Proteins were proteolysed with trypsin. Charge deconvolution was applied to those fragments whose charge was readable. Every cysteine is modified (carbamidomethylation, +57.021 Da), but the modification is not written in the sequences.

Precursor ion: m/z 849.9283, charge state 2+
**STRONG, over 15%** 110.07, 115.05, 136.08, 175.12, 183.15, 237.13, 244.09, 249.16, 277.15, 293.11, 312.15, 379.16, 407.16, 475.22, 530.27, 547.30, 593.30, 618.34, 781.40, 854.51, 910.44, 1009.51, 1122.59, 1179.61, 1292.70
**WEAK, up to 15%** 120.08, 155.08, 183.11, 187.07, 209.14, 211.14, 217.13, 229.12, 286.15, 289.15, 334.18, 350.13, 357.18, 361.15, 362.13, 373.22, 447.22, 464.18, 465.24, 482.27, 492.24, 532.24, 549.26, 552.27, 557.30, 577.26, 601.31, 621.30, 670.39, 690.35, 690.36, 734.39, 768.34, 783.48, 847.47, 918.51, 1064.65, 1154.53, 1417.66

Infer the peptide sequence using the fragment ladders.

The precursor ion at m/z 849.9283 carries charge 2+, so its neutral mass is 1697.842 Da.

We read the y series from the C-terminus, starting from water plus a proton (19.018):
y1 175.12: +156.10 = R
y 547.30: +372.18 = residues left unassigned
y 618.34: +71.04 = A
y 781.40: +163.06 = Y
y 910.44: +129.04 = E
y 1009.51: +99.07 = V
y 1122.59: +113.08 = L/I
y 1179.61: +57.02 = G
y 1292.70: +113.09 = L/I
Remainder from the last y ion to MH+: 406.15 = residues left unassigned

b ions: N-terminus first, starting mass one proton (1.007):
b 115.05: +114.04 = tentatively N, or G + G
b 244.09: +129.04 = E
b 407.16: +163.07 = Y
b 577.26: +170.10 = possibly A + V, or G + L/I (order not shown)
b 690.35: +113.09 = L/I

These steps get as far as <114.04>EYLGLVEYA<372.18>R, leaving the gaps open. I and L are not distinguished.

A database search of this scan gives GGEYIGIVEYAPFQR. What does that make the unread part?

GG weighs 114.043, for the gap of 114.04.
PFQ weighs 372.180, for the gap of 372.18.
The whole peptide comes to 1697.841 Da, against 1697.842 measured.

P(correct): 99%
Matched peaks:
- y10, 1179.61
- y8, 1009.51
- b3, 244.09
- immonium Y, 136.08
- y4, 547.30
- y7, 910.44
- y6, 781.40
- b4, 407.16
- y1, 175.12
- y4-NH3, 530.27
- y5, 618.34
- a4, 379.16
- internal YI-CO, 249.16
- b2, 115.05
- internal EY, 293.11
- y11, 1292.70
- internal YI, 277.15
- y9, 1122.59
- internal YIG, 334.18
- internal GEY, 350.13
- immonium F, 120.08
- y2-NH3, 286.15
- a6, 549.26
- b6, 577.26
- internal GE, 187.07
- y5-NH3, 601.31
- b7, 690.35
- internal VE, 229.12